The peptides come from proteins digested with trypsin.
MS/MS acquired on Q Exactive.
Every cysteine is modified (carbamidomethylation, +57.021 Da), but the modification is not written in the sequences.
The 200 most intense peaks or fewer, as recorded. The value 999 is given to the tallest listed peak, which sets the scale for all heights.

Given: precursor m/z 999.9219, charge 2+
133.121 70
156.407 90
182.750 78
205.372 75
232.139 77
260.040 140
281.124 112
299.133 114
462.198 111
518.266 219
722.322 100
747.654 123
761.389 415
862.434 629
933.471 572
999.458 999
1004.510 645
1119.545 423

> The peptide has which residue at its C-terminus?
Arginine, written R.

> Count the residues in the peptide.
19 residues.

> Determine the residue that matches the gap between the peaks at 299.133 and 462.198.
Gap: 163.065 | Match: tyrosine (Y) | Residue mass: 163.063

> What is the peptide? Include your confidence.
SPNYCEEDAATGSVGTQGR
ID confidence: firm, 99%

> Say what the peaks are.
232.139 -> y2, 281.124 -> b3-H2O, 299.133 -> b3, 462.198 -> b4, 518.266 -> y5, 761.389 -> y8, 862.434 -> y9, 933.471 -> y10, 1004.510 -> y11, 1119.545 -> y12